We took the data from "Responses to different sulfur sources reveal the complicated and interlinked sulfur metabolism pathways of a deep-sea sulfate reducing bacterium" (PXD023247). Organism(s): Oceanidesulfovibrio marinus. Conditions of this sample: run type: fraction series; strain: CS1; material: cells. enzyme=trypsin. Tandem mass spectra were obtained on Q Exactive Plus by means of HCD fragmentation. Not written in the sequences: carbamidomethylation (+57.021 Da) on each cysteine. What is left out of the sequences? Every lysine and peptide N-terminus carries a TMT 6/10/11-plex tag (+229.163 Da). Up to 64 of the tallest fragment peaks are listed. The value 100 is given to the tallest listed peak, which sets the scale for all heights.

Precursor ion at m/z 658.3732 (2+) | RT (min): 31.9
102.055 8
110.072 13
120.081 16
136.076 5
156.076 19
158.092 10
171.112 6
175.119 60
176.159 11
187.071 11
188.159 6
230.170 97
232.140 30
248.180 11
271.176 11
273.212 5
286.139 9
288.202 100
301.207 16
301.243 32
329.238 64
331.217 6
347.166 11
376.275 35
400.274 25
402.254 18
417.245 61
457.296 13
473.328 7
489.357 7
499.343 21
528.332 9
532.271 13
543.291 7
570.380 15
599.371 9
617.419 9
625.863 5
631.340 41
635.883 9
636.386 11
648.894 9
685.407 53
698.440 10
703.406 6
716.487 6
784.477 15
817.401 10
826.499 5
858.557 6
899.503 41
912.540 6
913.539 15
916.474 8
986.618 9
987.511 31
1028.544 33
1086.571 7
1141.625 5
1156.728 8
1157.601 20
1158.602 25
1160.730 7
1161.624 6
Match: VAVADVDEIR, 0.99
Mods: only the fixed ones
Formula: C54[13C]4H99N14[15N]O19
Calculated monoisotopic mass: 1314.7346 Da
Mass error: -2.1 ppm
Bonds covered: 9 of 9
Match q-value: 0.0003
From protein: SDR family oxidoreductase (DQK91_05295, A0A6P1ZL74)
Residues: 34-43
Species: Oceanidesulfovibrio marinus
Fragment annotation: y1 +R at 175.119, y2 +I at 288.202, y3 +E at 417.245, y4 +D at 532.271, y5 +V at 631.340, y7 +AD at 817.401, y8 +V at 916.474, y9 +A at 987.511, b1 +V at 329.238, b2 +A at 400.274, b3 +V at 499.343, b4 +A at 570.380, b5 +D at 685.407, b6 +V at 784.477, b7 +D at 899.503, b8 +E at 1028.544, b9 +I at 1141.625, y1-17 at 158.092, y2-17 at 271.176, a1 at 301.243, int. AV at 171.112, int. AD at 187.071, int. VAD at 286.139, immonium E at 102.055, intact tag at 230.170
Probable second peptide in the scan: VQAAVQLK, 2+, precursor 657.93. Ions: y1 at 376.275, b2 at 457.296, y2 at 489.357, b3 at 528.332, b4 at 599.371, y3 at 617.419, b5 at 698.440, y4 at 716.487, b6 at 826.499, y6 at 858.557, y7 at 986.618